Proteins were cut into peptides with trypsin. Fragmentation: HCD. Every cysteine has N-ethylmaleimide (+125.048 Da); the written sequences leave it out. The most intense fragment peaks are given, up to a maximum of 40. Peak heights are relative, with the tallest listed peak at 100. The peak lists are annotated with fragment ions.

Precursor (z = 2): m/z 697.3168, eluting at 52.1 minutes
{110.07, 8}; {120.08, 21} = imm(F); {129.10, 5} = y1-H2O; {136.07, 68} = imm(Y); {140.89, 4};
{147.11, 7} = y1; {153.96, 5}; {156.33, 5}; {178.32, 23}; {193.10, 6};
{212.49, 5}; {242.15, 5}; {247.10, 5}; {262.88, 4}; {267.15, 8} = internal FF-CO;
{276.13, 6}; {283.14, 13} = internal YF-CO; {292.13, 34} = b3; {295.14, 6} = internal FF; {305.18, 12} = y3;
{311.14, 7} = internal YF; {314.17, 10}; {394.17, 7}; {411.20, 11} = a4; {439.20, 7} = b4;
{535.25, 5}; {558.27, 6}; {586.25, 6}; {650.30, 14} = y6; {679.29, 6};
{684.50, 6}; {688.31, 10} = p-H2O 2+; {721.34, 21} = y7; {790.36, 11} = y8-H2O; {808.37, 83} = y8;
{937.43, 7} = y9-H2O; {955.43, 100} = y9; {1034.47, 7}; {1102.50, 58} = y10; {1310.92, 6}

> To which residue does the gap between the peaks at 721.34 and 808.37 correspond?
Measured gap 87.03 versus residue mass 87.03: a match to serine (S).

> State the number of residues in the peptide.
It contains 13 residues.

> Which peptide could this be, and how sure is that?
AGYFFSATEDGTK - near certain, 99%

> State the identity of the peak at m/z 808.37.
The peak at m/z 808.37 is the ion y8, which here means the last 8 residues (SATEDGTK), charge 1+.

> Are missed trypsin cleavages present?
Missed sites: 0.

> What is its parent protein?
Alanine--tRNA ligase (ALA1, A0A061AUZ0, Rhodotorula toruloides), residues 881 to 893 (shared; other genes: 1).

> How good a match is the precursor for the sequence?
The calculated value is m/z 697.3172, and the resulting error is -0.5 ppm.